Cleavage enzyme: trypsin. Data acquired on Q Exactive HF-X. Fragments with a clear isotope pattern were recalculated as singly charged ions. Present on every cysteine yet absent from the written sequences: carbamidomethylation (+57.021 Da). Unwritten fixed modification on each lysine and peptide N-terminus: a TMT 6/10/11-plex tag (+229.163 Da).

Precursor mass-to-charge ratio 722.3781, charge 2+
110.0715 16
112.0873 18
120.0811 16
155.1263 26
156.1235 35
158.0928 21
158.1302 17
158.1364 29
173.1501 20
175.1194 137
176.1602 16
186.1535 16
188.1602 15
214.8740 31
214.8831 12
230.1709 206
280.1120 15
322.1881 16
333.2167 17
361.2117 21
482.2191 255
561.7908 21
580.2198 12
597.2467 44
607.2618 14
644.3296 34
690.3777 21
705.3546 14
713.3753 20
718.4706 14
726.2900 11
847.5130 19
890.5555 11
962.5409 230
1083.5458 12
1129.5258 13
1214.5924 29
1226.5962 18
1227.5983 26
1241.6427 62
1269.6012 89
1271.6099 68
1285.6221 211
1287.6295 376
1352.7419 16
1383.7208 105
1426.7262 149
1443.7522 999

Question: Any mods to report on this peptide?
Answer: No.

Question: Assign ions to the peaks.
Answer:
| m/z | ion |
|---|---|
| 175.1194 | y1 |
| 322.1881 | y2 |
| 482.2191 | y3 |
| 597.2467 | y4 |
| 726.2900 | y5 |
| 1083.5458 | y6 |
| 361.2117 | b1 |
| 718.4706 | b2 |
| 847.5130 | b3 |
| 962.5409 | b4 |
| 561.7908 | b5²⁺ |
| 158.0928 | y1-NH3 |
| 580.2198 | y4-NH3 |
| 333.2167 | a1 |
| 713.3753 | precursor-H2O²⁺ |
| 1443.7522 | precursor |
| 112.0873 | imm R-NH3 |
| 120.0811 | imm F |
| 230.1709 | whole tag |

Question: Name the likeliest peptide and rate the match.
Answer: MKEDCFR
Certainty: 0.99

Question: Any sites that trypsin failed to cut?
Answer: After K2; 1 in total.